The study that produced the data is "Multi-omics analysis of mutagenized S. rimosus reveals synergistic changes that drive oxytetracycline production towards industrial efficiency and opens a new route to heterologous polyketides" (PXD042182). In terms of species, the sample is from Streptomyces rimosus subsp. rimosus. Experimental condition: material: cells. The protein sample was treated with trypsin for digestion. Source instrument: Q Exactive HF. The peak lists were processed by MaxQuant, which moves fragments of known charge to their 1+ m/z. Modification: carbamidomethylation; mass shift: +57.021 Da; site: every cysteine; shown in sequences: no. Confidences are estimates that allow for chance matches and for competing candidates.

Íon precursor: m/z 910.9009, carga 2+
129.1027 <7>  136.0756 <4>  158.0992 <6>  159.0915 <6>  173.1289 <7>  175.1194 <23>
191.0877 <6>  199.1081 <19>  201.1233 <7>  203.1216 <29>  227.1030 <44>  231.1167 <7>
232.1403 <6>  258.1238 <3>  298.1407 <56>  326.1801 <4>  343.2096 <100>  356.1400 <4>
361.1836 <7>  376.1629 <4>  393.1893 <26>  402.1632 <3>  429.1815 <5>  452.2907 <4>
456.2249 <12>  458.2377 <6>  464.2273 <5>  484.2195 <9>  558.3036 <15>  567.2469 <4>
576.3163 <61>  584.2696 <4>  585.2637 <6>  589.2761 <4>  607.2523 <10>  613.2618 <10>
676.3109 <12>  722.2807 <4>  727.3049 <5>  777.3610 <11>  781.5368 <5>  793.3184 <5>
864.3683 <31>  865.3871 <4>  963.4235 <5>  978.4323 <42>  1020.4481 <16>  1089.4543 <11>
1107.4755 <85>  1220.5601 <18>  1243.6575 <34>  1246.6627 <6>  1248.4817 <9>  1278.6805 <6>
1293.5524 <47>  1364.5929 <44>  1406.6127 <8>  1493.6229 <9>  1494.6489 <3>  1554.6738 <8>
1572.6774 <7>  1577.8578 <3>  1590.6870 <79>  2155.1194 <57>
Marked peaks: 343.2096 is y3; 1107.4755 is y10; 1590.6870 is y14; 298.1407 is int. PEA; 1293.5524 is y11; 1364.5929 is y12; 227.1030 is int. PE; 978.4323 is y9; 203.1216 is a2; 175.1194 is y1; 199.1081 is int. PE-CO; 676.3109 is y6; 777.3610 is y7; 613.2618 is int. PEAWE; 484.2195 is int. PEAW; 1493.6229 is y13; 231.1167 is b2; 1572.6774 is y14-H2O; 159.0915 is imm. W; 458.2377 is y4; 727.3049 is int. PEAWEN; 326.1801 is y3-NH3; 589.2761 is y5; 258.1238 is int. AW
Proposed peptides: {"MVPEAWENSTSMDPAR": "99%"}
Theoretical neutral mass: 1819.7869 Da
Intensity explained: 60%
Cleavages seen: 12 of 15
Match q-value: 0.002
Source protein: Glutamate synthase (NADPH) large chain (gltB1, A0ABY3ZAX9)
Taxon: Streptomyces rimosus
Order not shown by the fragments: M1-V2, N8-S9, P14-A15